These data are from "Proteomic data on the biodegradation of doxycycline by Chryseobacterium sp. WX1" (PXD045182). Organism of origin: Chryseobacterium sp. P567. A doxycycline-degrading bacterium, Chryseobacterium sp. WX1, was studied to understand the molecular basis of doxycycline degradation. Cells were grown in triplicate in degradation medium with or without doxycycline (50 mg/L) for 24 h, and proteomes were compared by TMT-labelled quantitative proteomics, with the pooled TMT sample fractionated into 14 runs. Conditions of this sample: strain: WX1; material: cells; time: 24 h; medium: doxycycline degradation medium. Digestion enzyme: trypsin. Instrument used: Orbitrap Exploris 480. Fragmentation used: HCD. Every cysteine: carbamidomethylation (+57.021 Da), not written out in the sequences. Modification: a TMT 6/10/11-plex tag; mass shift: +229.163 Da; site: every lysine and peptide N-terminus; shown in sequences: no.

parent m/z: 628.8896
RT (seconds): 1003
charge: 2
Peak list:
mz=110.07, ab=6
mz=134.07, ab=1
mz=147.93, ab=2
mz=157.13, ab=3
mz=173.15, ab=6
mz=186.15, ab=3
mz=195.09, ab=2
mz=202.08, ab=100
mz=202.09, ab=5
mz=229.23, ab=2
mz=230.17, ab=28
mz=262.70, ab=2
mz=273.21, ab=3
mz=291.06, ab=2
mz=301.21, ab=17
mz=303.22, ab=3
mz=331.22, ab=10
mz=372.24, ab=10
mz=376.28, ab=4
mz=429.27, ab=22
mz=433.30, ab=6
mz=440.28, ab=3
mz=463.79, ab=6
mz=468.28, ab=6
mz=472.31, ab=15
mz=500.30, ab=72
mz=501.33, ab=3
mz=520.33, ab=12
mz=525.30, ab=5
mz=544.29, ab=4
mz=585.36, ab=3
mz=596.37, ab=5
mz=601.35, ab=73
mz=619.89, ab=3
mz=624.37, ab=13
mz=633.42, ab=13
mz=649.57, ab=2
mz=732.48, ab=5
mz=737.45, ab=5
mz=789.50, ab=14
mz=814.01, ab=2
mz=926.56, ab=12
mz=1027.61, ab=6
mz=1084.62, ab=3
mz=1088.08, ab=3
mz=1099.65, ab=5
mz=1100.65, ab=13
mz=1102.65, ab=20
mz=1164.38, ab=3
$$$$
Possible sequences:
  THGVLSGK	0.99
Modified residues: only the fixed ones
Formula: C50[13C]8H99N13[15N]2O15
Theoretical neutral mass: 1255.7654 Da
Error: -0.6 ppm
Share of listed intensity explained: 28%
Cleavages seen: 7 of 7
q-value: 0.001
Neutral mass: 1255.765 Da
Interpreted peaks: 230.17 whole tag, 789.50 y6, 633.42 y4, 624.37 b4, 926.56 y7, 520.33 y3, 331.22 b1, 463.79 y7 2+, 433.30 y2, 110.07 H immonium, 468.28 b2, 732.48 y5, 525.30 b3, 596.37 a4, 737.45 b5, 376.28 y1, 440.28 a2, 303.22 a1, 619.89 p-H2O 2+